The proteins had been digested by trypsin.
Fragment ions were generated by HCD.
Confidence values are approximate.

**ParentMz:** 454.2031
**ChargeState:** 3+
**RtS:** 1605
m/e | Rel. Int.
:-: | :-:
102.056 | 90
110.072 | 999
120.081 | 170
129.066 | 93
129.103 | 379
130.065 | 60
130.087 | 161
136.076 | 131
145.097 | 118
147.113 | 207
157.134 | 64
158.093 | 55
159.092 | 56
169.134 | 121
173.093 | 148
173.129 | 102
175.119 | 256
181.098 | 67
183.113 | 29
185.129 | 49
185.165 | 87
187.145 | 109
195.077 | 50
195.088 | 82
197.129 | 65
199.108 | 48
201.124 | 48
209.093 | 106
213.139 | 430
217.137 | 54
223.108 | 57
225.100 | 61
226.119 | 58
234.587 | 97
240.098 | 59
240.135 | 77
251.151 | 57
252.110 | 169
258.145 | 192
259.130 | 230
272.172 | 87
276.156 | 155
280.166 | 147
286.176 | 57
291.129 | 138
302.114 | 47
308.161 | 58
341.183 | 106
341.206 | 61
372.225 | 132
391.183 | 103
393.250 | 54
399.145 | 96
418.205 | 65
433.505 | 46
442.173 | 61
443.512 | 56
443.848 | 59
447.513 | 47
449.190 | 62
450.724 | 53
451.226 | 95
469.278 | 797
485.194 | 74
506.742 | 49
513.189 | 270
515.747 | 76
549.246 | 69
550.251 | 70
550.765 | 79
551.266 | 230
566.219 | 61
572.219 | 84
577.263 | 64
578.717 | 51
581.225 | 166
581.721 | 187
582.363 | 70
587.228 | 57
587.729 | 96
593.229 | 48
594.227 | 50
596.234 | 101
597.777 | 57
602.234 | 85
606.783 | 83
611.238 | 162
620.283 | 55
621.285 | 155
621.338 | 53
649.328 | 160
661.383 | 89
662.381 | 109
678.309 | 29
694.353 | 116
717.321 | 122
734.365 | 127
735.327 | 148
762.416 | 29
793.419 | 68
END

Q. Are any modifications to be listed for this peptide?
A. Yes. Reportable: oxidation on M3.

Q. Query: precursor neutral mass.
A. The neutral mass is 1359.587 Da, from (m/z − 1.00728) × 3.

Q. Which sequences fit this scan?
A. HNM(ox)NIGTWDEK
Estimated confidence: 0.99
Also possible: none close

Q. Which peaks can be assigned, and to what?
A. y1 147.113 | y2 276.156 | y3 391.183 | y4 577.263 | y5 678.309 | y6 735.327 | b2 252.110 | b3 399.145 | b4 513.189 | y1-H2O 129.103 | y1-NH3 130.087 | y2-H2O 258.145 | y2-NH3 259.130 | y6-H2O 717.321 | b4-CH4SO 449.190 | a4 485.194 | Imm-E 102.056 | Imm-H 110.072 | Imm-W 159.092